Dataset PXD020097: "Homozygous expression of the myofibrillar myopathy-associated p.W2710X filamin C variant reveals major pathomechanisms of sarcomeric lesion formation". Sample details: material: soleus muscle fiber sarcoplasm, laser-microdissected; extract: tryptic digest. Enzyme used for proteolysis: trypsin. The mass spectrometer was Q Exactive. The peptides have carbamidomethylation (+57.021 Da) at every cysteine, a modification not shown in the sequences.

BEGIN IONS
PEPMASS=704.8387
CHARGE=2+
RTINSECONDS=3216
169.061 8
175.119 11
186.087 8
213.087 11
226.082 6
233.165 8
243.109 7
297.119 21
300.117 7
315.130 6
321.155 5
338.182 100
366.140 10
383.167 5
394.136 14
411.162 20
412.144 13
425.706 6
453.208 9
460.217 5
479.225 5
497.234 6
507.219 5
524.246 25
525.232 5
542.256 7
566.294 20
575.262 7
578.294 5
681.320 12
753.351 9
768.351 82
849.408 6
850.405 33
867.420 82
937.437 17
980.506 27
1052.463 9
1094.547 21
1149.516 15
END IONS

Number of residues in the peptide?
Length: 12 residues.

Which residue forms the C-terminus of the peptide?
R, arginine.

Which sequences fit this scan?
  EGQNLVSDIDYR (prob. 99%)

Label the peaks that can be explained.
* 169.061 = b2-H2O
* 175.119 = y1
* 186.087 = int GQ
* 243.109 = int QN
* 297.119 = b3-H2O
* 315.130 = b3
* 321.155 = y2-NH3
* 338.182 = y2
* 411.162 = b4-H2O
* 412.144 = b4-NH3
* 453.208 = y3
* 524.246 = b5-H2O
* 525.232 = b5-NH3
* 542.256 = b5
* 566.294 = y4
* 681.320 = y5
* 768.351 = y6
* 849.408 = y7-H2O
* 867.420 = y7
* 980.506 = y8
* 1094.547 = y9